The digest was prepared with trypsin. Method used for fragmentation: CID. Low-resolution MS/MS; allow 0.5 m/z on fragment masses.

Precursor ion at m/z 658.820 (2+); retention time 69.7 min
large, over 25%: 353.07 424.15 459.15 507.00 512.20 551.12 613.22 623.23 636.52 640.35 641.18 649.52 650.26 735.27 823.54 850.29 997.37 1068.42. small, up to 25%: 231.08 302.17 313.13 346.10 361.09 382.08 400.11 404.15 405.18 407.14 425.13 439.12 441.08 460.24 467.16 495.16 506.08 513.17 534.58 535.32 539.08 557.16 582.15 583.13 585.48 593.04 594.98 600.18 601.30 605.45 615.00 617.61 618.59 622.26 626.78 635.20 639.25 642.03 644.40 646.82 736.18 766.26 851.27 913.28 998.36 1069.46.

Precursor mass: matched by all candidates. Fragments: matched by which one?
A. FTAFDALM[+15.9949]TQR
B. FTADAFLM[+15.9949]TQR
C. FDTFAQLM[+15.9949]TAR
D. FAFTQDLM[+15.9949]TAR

Choice A (FTAFDALM[+15.9949]TQR).

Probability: 0.99
Fragment matches: 231.08 (b2-H2O), 404.15 (y3), 439.12 (a4), 467.16 (b4), 551.12 (y4), 582.15 (b5), 635.20 (b6-H2O), 649.52 (p-H2O(2+)), 735.27 (y6), 736.18 (y6+i), 766.26 (b7), 850.29 (y7), 851.27 (y7+i), 913.28 (b8), 997.37 (y8), 998.36 (y8+i), 1068.42 (y9), 1069.46 (y9+i)